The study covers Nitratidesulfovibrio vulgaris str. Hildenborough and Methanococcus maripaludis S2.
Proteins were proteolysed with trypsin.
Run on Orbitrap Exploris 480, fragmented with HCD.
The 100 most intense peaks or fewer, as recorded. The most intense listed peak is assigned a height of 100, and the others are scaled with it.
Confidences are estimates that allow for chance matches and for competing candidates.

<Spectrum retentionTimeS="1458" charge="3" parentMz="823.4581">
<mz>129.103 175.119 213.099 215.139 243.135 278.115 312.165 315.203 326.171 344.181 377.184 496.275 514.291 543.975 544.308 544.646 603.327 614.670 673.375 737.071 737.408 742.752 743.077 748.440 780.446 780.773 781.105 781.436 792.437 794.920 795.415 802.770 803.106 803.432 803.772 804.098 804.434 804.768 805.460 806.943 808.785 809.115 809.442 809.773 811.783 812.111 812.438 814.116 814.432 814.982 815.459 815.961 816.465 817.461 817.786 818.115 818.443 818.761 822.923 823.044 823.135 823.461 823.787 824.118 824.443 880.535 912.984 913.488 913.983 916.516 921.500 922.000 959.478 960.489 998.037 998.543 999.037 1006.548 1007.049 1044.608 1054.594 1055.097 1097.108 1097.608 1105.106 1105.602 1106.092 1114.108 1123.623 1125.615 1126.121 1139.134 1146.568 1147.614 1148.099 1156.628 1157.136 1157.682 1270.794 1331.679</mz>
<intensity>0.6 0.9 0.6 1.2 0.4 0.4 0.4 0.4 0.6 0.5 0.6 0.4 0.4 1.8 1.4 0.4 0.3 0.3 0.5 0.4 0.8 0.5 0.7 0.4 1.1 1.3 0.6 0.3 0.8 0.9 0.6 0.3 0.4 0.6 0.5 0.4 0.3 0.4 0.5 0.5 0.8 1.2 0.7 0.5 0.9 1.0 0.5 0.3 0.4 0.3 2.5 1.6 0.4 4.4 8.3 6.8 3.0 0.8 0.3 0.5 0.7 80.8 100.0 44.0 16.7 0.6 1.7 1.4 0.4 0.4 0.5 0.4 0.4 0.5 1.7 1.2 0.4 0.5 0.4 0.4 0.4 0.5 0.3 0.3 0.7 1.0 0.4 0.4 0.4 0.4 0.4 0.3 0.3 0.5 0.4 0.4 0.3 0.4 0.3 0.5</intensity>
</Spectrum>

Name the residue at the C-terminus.
Arginine, i.e. R.

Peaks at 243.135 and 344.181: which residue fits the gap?
Gap: 101.046 | Match: threonine (T) | Residue mass: 101.048

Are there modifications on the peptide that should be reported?
No.

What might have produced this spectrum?
EITIGIPDRHGRNEILQIHTR
Assignment confidence: 99%

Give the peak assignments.
y1 at 175.119; a2 at 215.139; b2 at 243.135; b3-H2O at 326.171; b3 at 344.181; b5-H2O at 496.275; b5 at 514.291; b12²⁺ at 673.375; y12²⁺ at 737.408; y19³⁺ at 742.752; y20³⁺ at 780.446; y20³⁺ M+1 at 780.773; y20³⁺ M+2 at 781.105; y20³⁺ M+3 at 781.436; b14²⁺ at 794.920; b14²⁺ M+1 at 795.415; y13-NH3²⁺ at 806.943; y13²⁺ at 815.459; y13²⁺ M+1 at 815.961; y13²⁺ M+2 at 816.465; p-H2O³⁺ at 817.461; p-NH3³⁺ at 817.786; p-NH3³⁺ M+1 at 818.115; p-NH3³⁺ M+2 at 818.443; p³⁺ at 823.461; y7 at 880.535; y15-NH3²⁺ at 912.984; y15-NH3²⁺ M+1 at 913.488; y15-NH3²⁺ M+2 at 913.983; y15²⁺ at 921.500; y15²⁺ M+1 at 922.000; y17-NH3²⁺ at 998.037; y17-NH3²⁺ M+1 at 998.543; y17-NH3²⁺ M+2 at 999.037; y17²⁺ at 1006.548; y17²⁺ M+1 at 1007.049; y18-NH3²⁺ at 1054.594; y18-NH3²⁺ M+1 at 1055.097; b19²⁺ at 1097.108; b19²⁺ M+1 at 1097.608; y19-NH3²⁺ at 1105.106; y19-NH3²⁺ M+1 at 1105.602; y9 at 1123.623; b20-NH3²⁺ at 1139.134; b20²⁺ at 1147.614